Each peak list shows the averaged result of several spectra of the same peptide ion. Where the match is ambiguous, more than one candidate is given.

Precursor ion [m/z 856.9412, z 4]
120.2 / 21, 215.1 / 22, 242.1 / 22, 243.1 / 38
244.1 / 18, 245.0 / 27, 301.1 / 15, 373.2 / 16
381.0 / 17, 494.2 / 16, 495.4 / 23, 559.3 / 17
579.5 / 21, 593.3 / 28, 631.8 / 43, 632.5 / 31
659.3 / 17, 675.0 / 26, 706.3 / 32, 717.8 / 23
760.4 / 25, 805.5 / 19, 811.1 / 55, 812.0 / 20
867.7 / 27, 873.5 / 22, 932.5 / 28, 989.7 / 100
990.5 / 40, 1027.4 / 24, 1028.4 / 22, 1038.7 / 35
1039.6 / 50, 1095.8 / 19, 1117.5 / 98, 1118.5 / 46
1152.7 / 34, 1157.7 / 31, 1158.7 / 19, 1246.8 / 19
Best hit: NHELVLVQGMNLVDEIWGDARPNPPKEPTR
Confidence: 0.99
PTMs: none
Elemental formula: C150H238N44O46S
Calculated monoisotopic mass: 3423.7358 Da
Backbone bonds with an ion: 16 of 29
Order not fixed by the main ion series: N1-E3, G9-M10, D14-E15, G18-D19, R21-E27, P28-R30
Fragment ions: 373.2 -> y3, 381.0 -> b3, 494.2 -> b4, 593.3 -> b5, 631.8 -> y11^2, 675.0 -> b12^2, 706.3 -> b6, 717.8 -> y13^2, 805.5 -> b7, 811.1 -> y14^2, 867.7 -> y15^2, 989.7 -> y17^2, 1038.7 -> y18^2, 1095.8 -> y19^2, 1117.5 -> b20^2, 1152.7 -> y20^2, 1246.8 -> y22^2

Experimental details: organism=Zea mays. The experiment used HCD for fragmentation. The fragment scans are low resolution (about ±0.5 m/z).